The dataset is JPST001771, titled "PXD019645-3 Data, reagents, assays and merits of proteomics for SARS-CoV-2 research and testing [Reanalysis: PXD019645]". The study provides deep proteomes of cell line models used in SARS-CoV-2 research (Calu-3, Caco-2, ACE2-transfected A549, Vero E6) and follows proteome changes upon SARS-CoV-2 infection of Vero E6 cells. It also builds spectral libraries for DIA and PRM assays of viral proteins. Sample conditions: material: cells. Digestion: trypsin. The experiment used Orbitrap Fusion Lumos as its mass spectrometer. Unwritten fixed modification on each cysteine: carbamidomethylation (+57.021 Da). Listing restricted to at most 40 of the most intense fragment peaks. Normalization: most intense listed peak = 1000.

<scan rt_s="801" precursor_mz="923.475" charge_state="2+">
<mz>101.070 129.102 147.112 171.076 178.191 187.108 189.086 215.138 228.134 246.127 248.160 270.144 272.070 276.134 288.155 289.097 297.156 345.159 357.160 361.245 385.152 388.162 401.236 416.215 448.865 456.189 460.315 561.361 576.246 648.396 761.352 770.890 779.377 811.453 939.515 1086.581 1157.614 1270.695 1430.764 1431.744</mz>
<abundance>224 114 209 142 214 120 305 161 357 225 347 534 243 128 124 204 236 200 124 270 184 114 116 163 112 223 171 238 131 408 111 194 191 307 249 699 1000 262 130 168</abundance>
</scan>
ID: TSVQCIAFQYSTVLTK (near certain)
Chemical formula: C82H132N20O26S
Calculated mass: 1844.9342 Da
Intensity explained: 78%
Bonds covered: 14 of 15
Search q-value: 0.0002
Neutral mass: 1844.935 Da
Ions assigned:
- y(1), 147.112
- y(2), 248.160
- y(3), 361.245
- y(4), 460.315
- y(5), 561.361
- y(6), 648.396
- y(7), 811.453
- y(8), 939.515
- y(9), 1086.581
- y(10), 1157.614
- y(11), 1270.695
- b(2), 189.086
- b(3), 288.155
- b(4), 416.215
- b(5), 576.246
- y(1)-H2O, 129.102
- y(13)-H2O(2+), 770.890
- b(2)-H2O, 171.076
- b(3)-H2O, 270.144
- internal-SV, 187.108
- internal-LT, 215.138
- internal-VQ, 228.134
- internal-FQ, 276.134
- internal-QC, 289.097
- internal-CIA, 345.159
- internal-VQC, 388.162
- internal-STVL, 401.236
- Imm-Q, 101.070